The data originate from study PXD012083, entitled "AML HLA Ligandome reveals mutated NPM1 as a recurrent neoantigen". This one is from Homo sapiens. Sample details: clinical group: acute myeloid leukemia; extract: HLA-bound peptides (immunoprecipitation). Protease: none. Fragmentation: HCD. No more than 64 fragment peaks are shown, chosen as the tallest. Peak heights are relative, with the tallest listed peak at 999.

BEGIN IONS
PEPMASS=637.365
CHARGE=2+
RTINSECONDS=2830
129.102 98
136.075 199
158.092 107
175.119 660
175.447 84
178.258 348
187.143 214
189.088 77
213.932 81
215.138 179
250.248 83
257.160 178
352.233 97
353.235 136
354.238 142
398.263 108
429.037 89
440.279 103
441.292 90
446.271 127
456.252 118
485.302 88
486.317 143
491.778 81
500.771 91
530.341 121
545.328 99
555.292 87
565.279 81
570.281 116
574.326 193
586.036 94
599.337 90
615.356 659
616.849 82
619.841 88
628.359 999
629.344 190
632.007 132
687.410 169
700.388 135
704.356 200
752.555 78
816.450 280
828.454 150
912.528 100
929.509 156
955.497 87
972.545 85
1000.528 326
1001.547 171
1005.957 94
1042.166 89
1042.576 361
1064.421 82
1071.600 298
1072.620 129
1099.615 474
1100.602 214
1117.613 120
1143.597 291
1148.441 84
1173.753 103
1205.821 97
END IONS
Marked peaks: y1 at 175.119, y4 at 446.271, y5 at 574.326, y6 at 687.410, y7 at 816.450, y8 at 972.545, b2 at 215.138, b6 at 700.388, b7 at 828.454, b8 at 929.509, b9 at 1000.528, b9++ at 500.771, b10 at 1099.615, y1-NH3 at 158.092, y2-NH3 at 257.160, y9-NH3 at 1042.576, y10-NH3 at 1143.597, b5-NH3 at 570.281, b8-H2O++ at 456.252, b9-H2O++ at 491.778, a2 at 187.143, precursor-H2O++ at 628.359, internal TS at 189.088
Ranking:
* ITSREIQTAVR [99%]
Theoretical neutral mass: 1272.7150 Da
Intensity explained: 50%
Backbone bonds with an ion: 9 of 10
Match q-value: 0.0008
Precursor neutral mass: 1272.715 Da